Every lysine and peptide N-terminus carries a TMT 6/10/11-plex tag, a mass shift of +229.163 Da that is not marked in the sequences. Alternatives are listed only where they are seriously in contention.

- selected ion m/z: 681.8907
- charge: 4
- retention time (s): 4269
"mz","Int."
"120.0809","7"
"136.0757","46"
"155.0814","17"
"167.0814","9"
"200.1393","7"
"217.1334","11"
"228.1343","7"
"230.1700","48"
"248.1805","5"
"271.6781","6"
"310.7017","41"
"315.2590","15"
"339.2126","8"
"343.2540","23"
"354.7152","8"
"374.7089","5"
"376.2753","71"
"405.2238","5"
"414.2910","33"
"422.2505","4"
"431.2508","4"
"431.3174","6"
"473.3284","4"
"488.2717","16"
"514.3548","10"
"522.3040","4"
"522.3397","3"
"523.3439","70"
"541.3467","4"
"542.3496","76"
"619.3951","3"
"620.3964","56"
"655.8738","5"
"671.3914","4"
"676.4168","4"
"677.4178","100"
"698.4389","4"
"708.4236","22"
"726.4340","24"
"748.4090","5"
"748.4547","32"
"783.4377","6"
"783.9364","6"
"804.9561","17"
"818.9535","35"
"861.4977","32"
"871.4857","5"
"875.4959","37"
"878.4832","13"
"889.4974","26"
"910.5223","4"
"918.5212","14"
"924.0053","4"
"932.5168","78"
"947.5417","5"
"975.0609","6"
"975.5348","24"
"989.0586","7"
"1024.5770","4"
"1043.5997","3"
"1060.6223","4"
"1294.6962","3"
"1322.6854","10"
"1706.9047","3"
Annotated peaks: y1 +K 376.2753; y2 +F 523.3439; y3 +P 620.3964; y3^2+ 310.7017; y4 +G 677.4178; y4^2+ 339.2126; y5 +A 748.4547; b1 +I 343.2540; b2 +A 414.2910; b3 +Q 542.3496; b5 +PS 726.4340; b6 +Y 889.4974; b10^2+ 655.8738; b13^2+ +PAS 783.4377; b14^2+ +A 818.9535; b15^2+ +L 875.4959; b16^2+ +N 932.5168; b17^2+ +L 989.0586; b18^2+ +A 1024.5770; y15-NH3^2+ 861.4977; b5-H2O 708.4236; b6-H2O 871.4857; b16-NH3^2+ 924.0053; a1 315.2590; a3 514.3548; a5 698.4389; int GP 155.0814; int LN-CO 200.1393; int LN 228.1343; int PPAR 422.2505; F immonium 120.0809; Y immonium 136.0757; cleaved tag 230.1700; b13^2+ M+1 783.9364
Proposed peptide: IAQPSYPPARPASALNLAGPFK - firm, 99%
Mods: only the fixed ones; Mass error: -7.0 ppm; Share of listed intensity explained: 82%; Bonds covered: 15 of 21; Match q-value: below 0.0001; Taxon: Equus caballus; Neutral mass: 2723.534 Da

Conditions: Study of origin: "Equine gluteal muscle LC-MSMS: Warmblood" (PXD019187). Organism(s): Equus caballus. Sample conditions: strain: Warmblood; material: gluteus medius muscle; mixed groups: myofibrillar myopathy and control horses in one TMT10 set; extract: RIPA buffer protein extract, tryptic peptides. Digestion protease: trypsin. Instrument: Q Exactive HF.